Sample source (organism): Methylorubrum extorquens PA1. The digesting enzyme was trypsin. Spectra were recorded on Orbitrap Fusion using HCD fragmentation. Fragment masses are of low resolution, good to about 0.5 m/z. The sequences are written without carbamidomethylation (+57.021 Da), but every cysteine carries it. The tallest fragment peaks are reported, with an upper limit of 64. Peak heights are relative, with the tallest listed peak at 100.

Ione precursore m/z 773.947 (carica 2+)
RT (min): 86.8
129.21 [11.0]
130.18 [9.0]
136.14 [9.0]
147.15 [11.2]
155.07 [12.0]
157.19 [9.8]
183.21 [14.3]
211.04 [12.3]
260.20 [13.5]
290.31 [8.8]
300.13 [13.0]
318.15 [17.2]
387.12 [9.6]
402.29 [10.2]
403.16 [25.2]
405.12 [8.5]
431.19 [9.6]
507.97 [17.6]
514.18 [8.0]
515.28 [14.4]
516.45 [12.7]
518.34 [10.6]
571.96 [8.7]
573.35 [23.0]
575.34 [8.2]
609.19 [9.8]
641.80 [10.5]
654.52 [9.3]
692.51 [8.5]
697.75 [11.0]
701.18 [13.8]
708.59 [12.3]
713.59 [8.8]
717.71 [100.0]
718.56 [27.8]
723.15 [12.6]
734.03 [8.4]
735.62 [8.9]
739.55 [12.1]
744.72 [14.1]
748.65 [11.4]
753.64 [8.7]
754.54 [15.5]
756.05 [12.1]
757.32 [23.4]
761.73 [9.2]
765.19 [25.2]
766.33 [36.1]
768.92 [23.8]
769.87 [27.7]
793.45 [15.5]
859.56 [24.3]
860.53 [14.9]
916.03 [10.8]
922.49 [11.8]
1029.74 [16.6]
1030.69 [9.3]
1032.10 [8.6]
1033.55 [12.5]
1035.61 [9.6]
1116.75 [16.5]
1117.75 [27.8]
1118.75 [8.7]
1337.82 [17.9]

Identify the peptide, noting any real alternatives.
#1 LPGYSGLSASVLAALK - 99%

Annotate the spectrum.
129.21 = y1-H2O | 136.14 = immonium Y | 147.15 = y1 | 183.21 = a2 | 211.04 = b2 | 260.20 = y2 | 402.29 = y4 | 403.16 = a4 | 431.19 = b4 | 515.28 = y5 | 518.34 = b5 | 575.34 = b6 | 717.71 = y15++ | 754.54 = y8-H2O | 757.32 = b8-H2O | 765.19 = precursor-H2O++ | 859.56 = y9 | 860.53 = y9 isotope | 1029.74 = y11 | 1030.69 = y11 isotope | 1116.75 = y12

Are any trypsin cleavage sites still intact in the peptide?
Zero missed sites.

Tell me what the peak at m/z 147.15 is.
That peak, m/z 147.15, is y1: the last residue (K), charge 1+.

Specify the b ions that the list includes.
b2, b4, b5 and b6.